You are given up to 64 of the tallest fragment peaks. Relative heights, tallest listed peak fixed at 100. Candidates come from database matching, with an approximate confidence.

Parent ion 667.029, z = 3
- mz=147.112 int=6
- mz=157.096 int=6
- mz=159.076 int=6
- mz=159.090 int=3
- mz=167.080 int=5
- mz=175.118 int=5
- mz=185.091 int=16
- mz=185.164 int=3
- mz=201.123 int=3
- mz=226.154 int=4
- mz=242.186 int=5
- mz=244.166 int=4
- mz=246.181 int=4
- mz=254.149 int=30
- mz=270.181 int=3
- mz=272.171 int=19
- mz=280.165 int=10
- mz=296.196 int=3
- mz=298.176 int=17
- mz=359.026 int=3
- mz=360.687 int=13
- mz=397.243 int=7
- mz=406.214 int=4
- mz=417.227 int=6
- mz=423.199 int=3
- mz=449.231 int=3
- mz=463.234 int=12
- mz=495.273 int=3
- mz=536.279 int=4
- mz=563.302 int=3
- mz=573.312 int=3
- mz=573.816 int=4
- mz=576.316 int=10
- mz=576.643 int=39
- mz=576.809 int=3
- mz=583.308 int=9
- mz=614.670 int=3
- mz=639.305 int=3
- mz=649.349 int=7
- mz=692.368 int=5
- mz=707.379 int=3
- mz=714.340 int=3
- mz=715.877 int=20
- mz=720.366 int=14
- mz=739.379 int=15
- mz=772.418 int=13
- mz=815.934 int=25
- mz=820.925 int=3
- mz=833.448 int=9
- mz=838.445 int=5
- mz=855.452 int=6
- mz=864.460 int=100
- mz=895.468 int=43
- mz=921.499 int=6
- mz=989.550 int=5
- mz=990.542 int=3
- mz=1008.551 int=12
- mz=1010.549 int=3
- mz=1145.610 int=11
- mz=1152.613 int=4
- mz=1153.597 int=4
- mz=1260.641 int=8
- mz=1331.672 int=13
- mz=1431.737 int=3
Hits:
#1 GTIPSIVADHIGVYLGC(cam)VK	99%
Modified residues: carbamidomethylation on C17
Elemental formula: C90H147N23O26S
Matched intensity: 75%
Observed mass: 1998.065 Da
Cleavage: one end was not made by the enzyme
Order taken from the database: G1-T2
Peak assignments:
147.112 y1
157.096 int GV
159.076 b2
167.080 int PS-H2O
185.091 int PS
201.123 int SI
244.166 a3
246.181 y2
254.149 b3-H2O
270.181 int IGV
280.165 int IPS-H2O
298.176 int IPS
397.243 int PSIV
406.214 y3
423.199 int VADH
463.234 y4
573.312 y10++
573.816 y10++ M+1
576.316 y5
576.643 y16+++
583.308 int PSIVAD
715.877 y13++
739.379 y6
772.418 y14++
815.934 y15++
838.445 y7
855.452 y16-H2O++
864.460 y16++
895.468 y8
1008.551 y9
1145.610 y10
1260.641 y11
1331.672 y12

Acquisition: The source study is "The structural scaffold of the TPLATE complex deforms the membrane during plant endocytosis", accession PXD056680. Material from Arabidopsis thaliana was analysed. Digestion: trypsin.